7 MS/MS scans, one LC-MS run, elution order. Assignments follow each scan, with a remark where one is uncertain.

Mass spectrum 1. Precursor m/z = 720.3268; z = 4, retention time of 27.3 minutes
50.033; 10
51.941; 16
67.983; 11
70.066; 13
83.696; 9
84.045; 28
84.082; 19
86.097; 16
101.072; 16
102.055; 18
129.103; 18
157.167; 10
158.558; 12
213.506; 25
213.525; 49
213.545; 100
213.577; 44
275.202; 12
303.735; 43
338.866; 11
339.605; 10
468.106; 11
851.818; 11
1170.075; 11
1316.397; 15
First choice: not identified
Precursor neutral mass: 2877.278 Da

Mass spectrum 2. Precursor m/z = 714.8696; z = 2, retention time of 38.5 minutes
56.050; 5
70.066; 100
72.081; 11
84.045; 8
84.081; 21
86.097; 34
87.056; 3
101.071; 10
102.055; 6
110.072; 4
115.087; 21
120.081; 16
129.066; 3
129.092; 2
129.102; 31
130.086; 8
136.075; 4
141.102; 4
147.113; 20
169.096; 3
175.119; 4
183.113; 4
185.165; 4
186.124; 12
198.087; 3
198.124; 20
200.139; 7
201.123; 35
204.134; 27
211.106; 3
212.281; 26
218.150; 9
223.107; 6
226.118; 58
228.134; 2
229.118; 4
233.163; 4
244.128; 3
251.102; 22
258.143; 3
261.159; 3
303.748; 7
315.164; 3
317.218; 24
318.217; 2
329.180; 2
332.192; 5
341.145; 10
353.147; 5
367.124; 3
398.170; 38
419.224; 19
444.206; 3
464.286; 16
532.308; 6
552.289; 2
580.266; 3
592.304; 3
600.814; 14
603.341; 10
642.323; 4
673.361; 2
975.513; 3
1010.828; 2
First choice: no confident match
Precursor neutral mass: 1427.725 Da

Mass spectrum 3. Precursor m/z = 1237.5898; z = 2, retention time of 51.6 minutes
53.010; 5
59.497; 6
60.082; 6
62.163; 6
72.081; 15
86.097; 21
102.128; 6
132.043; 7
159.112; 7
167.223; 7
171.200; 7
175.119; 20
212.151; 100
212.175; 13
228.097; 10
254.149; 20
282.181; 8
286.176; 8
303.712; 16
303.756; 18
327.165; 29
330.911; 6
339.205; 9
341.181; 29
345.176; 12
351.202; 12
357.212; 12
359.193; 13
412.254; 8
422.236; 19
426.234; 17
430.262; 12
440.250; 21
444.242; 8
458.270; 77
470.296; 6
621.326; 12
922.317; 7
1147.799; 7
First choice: unknown
Precursor neutral mass: 2473.165 Da

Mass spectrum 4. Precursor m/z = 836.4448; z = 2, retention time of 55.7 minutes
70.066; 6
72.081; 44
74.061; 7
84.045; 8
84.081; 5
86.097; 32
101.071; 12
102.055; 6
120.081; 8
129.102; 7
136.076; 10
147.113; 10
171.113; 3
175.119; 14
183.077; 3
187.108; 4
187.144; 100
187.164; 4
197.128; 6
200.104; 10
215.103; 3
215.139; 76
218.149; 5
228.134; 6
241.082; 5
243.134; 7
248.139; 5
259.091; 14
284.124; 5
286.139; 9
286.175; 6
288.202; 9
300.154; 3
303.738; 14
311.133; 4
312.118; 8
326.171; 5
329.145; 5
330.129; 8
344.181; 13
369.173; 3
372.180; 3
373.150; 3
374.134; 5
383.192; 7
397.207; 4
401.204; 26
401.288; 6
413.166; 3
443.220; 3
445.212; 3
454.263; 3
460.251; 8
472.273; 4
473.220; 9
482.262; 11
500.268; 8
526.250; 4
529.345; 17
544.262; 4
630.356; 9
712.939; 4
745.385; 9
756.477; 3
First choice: not identified
Precursor neutral mass: 1670.875 Da
A peptide near this m/z would explain some peaks: TLEEAQAGDNIGALLR (2+), giving y1+ = 175.119; b2+ = 215.139; y2+ = 288.202; b3+ = 344.181; y3+ = 401.288; y5+ = 529.345; b5+ = 544.262; y7+ = 756.477

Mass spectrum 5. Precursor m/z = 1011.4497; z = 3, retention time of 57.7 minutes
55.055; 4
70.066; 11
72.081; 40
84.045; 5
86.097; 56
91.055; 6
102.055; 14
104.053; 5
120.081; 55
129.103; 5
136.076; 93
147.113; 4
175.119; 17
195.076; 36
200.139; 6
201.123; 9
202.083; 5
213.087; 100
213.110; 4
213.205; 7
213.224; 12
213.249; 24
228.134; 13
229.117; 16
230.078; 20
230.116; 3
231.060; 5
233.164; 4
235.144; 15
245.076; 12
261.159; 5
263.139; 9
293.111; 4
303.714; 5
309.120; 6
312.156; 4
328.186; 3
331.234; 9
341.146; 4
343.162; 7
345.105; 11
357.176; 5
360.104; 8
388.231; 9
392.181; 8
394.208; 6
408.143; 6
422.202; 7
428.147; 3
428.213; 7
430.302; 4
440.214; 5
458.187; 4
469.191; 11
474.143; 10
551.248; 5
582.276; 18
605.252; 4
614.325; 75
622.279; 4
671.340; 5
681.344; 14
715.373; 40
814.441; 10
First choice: no peptide assigned
Precursor neutral mass: 3031.327 Da

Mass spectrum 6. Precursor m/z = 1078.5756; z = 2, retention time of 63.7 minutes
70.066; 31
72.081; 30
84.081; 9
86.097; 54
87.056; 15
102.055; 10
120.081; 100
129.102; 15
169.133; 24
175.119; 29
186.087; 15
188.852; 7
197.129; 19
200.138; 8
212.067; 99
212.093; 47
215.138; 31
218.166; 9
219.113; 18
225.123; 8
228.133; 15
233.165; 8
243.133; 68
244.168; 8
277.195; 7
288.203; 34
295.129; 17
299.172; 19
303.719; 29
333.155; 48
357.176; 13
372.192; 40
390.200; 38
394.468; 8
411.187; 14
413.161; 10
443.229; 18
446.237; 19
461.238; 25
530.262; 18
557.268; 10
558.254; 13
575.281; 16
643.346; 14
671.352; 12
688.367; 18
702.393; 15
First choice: unknown
Precursor neutral mass: 2155.137 Da

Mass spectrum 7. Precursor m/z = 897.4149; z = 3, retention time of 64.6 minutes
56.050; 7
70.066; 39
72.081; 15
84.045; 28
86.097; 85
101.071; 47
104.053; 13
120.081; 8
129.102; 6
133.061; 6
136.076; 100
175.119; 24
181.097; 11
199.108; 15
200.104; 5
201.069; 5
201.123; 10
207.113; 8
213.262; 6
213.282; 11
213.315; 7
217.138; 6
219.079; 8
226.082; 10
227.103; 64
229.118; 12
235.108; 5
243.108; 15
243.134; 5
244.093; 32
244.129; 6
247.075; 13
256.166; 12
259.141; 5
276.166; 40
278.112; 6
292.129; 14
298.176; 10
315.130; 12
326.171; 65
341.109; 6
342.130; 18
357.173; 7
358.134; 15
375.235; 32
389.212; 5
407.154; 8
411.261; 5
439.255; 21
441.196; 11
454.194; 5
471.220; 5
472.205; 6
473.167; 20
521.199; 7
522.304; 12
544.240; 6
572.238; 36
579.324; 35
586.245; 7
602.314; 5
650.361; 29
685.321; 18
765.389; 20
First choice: unknown
Precursor neutral mass: 2689.223 Da

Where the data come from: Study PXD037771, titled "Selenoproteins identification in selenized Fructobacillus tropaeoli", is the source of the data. organism=Fructobacillus tropaeoli. The study examines how the lactic acid bacterium Fructobacillus tropaeoli CRL 2034 makes selenoproteins. Cells were grown with 0 or 5 ppm selenium, and their cell-free extracts were separated by size-exclusion chromatography with selenium detection by ICP-MS. The main selenium peak was then digested and analysed by shotgun proteomics. Sample details: strain: CRL 2034; material: cell-free extract; medium: MRSf; time: 24 h growth; extract: size-exclusion chromatography selenium peak fraction, trypsin digest. The protein sample was treated with trypsin for digestion. Which instrument and fragmentation? Q Exactive HF and HCD.